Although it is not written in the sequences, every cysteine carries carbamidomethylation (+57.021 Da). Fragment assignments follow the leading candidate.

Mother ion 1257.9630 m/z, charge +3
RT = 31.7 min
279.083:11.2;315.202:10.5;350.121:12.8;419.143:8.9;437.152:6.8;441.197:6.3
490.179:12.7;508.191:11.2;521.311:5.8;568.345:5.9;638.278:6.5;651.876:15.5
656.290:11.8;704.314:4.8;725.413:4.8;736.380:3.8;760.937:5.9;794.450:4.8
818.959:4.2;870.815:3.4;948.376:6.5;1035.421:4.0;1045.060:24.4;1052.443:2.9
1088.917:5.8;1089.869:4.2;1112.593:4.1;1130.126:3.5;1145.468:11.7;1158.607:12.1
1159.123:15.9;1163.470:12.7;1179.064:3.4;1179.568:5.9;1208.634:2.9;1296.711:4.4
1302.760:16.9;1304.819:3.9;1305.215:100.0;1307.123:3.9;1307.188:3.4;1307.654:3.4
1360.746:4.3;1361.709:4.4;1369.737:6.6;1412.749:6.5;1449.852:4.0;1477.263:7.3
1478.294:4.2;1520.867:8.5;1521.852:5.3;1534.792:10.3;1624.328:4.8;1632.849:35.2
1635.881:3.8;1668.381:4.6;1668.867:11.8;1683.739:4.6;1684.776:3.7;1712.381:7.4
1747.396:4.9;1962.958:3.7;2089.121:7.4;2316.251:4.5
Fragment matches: y3 +PAK 315.202 | y6 +GPV 568.345 | y8 +PE 794.450 | y13 1302.760 | y13^2 651.876 | y14^2 +F 725.413 | y15 +A 1520.867 | y15^2 760.937 | y16 +D 1635.881 | y20 2089.121 | y20^2 1045.060 | y22^2 +GL 1130.126 | y23 +G 2316.251 | y23^2 1158.607 | y26^2 +PPV 1305.215 | y28^2 +SQ 1412.749 | y29^2 +E 1477.263 | y30^2 +D 1534.792 | y32^2 +PV 1632.849 | y33^2 +A 1668.381 | y35^2 +AS 1747.396 | b2 +M[Oxidation]M 279.083 | b3 +A 350.121 | b4 +S 437.152 | b5 +A 508.191 | b7 +PV 704.314 | b9 +DE 948.376 | b10 +S 1035.421 | b11 +Q 1163.470 | b17 1683.739 | y26-NH3^2 1296.711 | y27-NH3^2 1360.746 | y32-NH3^2 1624.328 | b4-H2O 419.143 | b5-H2O 490.179 | b11-H2O 1145.468 | internal PVDE 441.197 | internal PPVGGL 521.311 | internal PVDESQ 656.290
Putative IDs:
  M[Oxidation]MASAPVDESQPPVGGLPQEVDAFPAALRPEGPVPAK (confidence 60%)
  MM[Oxidation]ASAPVDESQPPVGGLPQEVDAFPAALRPEGPVPAK (confidence 40%)

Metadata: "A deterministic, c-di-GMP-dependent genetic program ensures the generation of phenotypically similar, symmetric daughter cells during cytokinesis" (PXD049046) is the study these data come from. Derived from Myxococcus xanthus. Sample conditions: material: cells; treatment: biotin 100 µM and cephalexin 35 µg/ml; time: 4 h; medium: 1% CTT liquid medium; extract: streptavidin enrichment of biotinylated proteins, on-bead tryptic digest. Proteins were digested with trypsin. Instrument: Orbitrap Exploris 480; fragmentation: HCD.